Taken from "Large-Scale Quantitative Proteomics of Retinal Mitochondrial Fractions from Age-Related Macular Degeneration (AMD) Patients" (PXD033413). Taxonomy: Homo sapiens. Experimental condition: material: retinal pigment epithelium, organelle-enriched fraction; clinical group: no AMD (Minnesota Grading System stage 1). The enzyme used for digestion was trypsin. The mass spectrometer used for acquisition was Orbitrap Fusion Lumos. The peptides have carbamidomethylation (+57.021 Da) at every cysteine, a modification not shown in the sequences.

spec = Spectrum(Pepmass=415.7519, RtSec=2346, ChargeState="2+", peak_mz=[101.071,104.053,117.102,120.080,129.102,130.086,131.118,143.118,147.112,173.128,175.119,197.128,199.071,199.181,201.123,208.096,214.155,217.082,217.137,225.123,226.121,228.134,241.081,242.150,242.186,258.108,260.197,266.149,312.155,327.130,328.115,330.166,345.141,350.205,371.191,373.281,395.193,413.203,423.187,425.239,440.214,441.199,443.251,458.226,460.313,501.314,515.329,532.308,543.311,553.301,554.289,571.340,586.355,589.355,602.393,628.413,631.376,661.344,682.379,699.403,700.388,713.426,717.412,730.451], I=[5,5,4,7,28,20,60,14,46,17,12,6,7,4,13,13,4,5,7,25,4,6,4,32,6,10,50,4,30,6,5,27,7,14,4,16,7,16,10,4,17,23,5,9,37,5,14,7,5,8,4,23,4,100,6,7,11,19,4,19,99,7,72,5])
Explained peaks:
147.112 y(1) +K
260.197 y(2) +L
373.281 y(3) +L
460.313 y(4) +S
589.355 y(5) +E
717.412 y(6) +Q
242.150 b(2) +LQ
371.191 b(3) +E
458.226 b(4) +S
129.102 y(1)-18
130.086 y(1)-17
242.186 y(2)-18
571.340 y(5)-18
699.403 y(6)-18
700.388 y(6)-17
350.205 y(6)-18(2+)
225.123 b(2)-17
440.214 b(4)-18
441.199 b(4)-17
553.301 b(5)-18
214.155 a(2)
173.128 internal SL-28
199.071 internal ES-18
201.123 internal SL
217.082 internal ES
258.108 internal QE
312.155 internal ESL-18
327.130 internal QES-18
330.166 internal ESL
345.141 internal QES
443.251 internal ESLL
101.071 immonium Q
Sequences that fit: {"LQESLLK": "85%", "LQESLIK": "15%"}
The I/L forms fit the peaks equally well.
PTMs: none
Chemical formula: C37H67N9O12
Precursor error: -2.0 ppm
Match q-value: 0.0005
Precursor neutral mass: 829.489 Da
Residues whose order the peaks leave open: none